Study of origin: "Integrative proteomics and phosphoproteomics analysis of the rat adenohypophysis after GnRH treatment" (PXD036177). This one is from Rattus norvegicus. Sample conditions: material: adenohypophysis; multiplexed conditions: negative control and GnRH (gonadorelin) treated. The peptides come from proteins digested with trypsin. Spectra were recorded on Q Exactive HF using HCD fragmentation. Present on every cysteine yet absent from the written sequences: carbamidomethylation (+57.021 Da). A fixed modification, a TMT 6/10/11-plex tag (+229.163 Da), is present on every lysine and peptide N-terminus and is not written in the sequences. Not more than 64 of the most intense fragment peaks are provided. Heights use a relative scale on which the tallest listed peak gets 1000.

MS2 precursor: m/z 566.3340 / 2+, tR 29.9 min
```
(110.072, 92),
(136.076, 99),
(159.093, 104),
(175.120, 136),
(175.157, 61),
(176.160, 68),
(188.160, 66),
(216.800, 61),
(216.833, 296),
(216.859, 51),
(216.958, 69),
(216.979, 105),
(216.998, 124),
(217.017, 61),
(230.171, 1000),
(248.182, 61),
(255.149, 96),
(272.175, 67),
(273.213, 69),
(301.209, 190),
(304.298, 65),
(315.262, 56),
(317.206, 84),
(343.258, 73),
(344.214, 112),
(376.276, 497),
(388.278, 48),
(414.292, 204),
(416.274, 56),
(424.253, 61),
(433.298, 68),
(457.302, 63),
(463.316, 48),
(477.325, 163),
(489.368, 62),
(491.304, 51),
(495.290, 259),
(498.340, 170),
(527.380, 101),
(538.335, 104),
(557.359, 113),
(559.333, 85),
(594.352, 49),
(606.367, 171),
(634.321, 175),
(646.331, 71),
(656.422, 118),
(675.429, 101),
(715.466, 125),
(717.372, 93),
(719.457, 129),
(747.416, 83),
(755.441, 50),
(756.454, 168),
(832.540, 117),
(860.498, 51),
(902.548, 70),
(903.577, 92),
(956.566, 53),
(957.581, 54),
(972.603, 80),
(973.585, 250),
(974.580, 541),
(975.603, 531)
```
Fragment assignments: y1 = 175.120 | tag ion = 230.171 | y2-NH3 = 255.149 | y2 = 272.175 | b1 = 317.206 | a3 = 491.304 | y4 = 498.340 | b4 = 634.321 | b5 = 747.416 | b6 = 860.498
Match: STTDLLPR
ID confidence: probable
Theoretical neutral mass: 1130.6498 Da
Precursor mass error: +3.2 ppm
Intensity explained: 22%
Bonds covered: 5 of 7
Observed mass: 1130.653 Da